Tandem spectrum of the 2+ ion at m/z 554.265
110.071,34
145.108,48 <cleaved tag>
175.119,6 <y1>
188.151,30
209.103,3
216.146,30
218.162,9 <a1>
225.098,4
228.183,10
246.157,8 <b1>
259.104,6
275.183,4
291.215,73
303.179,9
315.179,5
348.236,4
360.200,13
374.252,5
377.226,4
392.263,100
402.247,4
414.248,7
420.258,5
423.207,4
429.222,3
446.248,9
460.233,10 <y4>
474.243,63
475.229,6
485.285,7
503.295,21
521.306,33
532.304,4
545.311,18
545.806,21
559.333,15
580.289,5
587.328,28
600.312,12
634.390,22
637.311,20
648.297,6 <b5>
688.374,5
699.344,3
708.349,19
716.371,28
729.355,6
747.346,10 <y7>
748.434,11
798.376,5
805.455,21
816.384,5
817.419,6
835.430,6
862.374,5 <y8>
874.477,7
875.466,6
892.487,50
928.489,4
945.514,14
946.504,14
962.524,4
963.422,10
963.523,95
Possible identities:
- [iTRAQ4plex]-TDTGEPMGR	good
Molecular formula: C41[13C]3H74N13[15N]O17S; Theoretical neutral mass: 1106.5148 Da; Matched intensity: 10%; Bond coverage: 4 of 8; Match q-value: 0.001; Taxon: Mus musculus; Measured neutral mass: 1106.515 Da

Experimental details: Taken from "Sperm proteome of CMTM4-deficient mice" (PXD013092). Biological source: Mus musculus. enzyme=trypsin. The spectra were recorded on Q Exactive.